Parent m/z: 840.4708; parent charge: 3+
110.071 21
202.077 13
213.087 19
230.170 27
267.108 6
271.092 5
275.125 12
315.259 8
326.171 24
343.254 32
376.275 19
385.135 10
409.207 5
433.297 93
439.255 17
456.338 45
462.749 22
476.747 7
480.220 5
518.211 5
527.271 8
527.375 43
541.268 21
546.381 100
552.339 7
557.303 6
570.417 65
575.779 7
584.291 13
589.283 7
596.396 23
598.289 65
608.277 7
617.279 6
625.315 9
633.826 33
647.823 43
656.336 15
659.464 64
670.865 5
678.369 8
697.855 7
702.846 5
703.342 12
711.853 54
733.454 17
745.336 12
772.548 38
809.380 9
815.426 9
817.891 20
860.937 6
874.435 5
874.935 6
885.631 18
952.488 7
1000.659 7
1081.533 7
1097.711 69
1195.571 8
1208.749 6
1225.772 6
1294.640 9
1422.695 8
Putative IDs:
1) [TMT6plex]-LIAC[Trioxidation]HHENVQPDILILGK[TMT6plex] (fairly confident, 90%)
PTMs: a TMT 6/10/11-plex tag on the N-terminus, trioxidation on C4 and a TMT 6/10/11-plex tag on K18 | Monoisotopic mass: 2518.3983 Da | Share of listed intensity explained: 77% | Bonds covered: 17 of 17 | Observed mass: 2518.391 Da
Explained peaks:
- 110.071: immonium H
- 213.087: internal PD
- 230.170: tag ion
- 267.108: internal HE
- 275.125: internal HH
- 315.259: a1
- 326.171: internal PDI
- 343.254: b1
- 376.275: y1
- 433.297: y2
- 439.255: internal PDIL
- 456.338: b2
- 476.747: b6++
- 480.220: internal HENV
- 518.211: internal HHEN
- 527.375: b3
- 541.268: b7++
- 546.381: y3
- 552.339: internal PDILI
- 589.283: b8-H2O++
- 598.289: b8++
- 647.823: b9++
- 659.464: y4
- 678.369: b4
- 702.846: b10-H2O++
- 703.342: b10-NH3++
- 711.853: b10++
- 772.548: y5
- 809.380: b12-NH3++
- 815.426: b5
- 817.891: b12++
- 874.435: b13++
- 874.935: b13++ iso1
- 885.631: y6
- 952.488: b6
- 1000.659: y7
- 1081.533: b7
- 1097.711: y8
- 1195.571: b8
- 1208.749: y9-NH3
- 1225.772: y9
- 1294.640: b9
- 1422.695: b10

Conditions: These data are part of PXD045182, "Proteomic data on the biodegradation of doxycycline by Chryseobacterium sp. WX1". The analysed material came from Chryseobacterium sp. P567. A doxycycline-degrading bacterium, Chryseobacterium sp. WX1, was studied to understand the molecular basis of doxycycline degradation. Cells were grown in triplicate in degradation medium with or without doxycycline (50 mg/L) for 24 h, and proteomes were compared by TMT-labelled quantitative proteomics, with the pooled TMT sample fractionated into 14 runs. Conditions of this sample: strain: WX1; material: cells; time: 24 h; medium: doxycycline degradation medium. Digestion of the proteins employed trypsin. MS instrument: Orbitrap Exploris 480 | fragmentation: HCD.